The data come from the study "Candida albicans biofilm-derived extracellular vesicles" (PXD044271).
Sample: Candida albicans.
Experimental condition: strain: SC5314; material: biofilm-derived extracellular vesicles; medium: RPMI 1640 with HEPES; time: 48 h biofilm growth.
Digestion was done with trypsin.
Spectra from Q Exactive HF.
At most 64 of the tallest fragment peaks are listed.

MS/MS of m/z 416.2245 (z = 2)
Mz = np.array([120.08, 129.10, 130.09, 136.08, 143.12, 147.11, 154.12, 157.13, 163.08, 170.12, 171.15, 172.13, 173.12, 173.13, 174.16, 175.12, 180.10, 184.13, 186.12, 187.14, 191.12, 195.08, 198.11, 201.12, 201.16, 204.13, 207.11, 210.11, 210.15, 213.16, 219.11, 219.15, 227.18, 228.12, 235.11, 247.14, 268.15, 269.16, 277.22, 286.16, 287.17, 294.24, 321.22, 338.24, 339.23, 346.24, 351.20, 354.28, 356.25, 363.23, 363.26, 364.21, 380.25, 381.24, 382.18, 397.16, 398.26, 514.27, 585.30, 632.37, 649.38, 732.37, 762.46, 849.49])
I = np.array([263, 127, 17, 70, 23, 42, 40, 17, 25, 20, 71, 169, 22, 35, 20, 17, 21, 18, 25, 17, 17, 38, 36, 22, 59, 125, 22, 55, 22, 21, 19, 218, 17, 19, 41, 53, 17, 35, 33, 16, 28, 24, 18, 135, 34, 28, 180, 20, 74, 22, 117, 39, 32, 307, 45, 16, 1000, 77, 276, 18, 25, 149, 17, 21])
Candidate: VFAYFGK
Conf.: confident
Modified residues: none
Monoisotopic mass: 830.4327 Da
Precursor mass error: +2.1 ppm
Share of listed intensity explained: 36%
Bond coverage: 6 of 6
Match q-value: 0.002
Protein match: Peroxisomal catalase (CAT1, O13289)
Position in protein: 459-465
Measured neutral mass: 830.434 Da
Order not fixed by the main ion series: none
Peaks accounted for:
120.08 → F immonium
129.10 → y1-H2O
130.09 → y1-NH3
136.08 → Y immonium
147.11 → y1
186.12 → y2-H2O
204.13 → y2
219.15 → a2
247.14 → b2
351.20 → y3
382.18 → FAY internal
514.27 → y4
585.30 → y5
732.37 → y6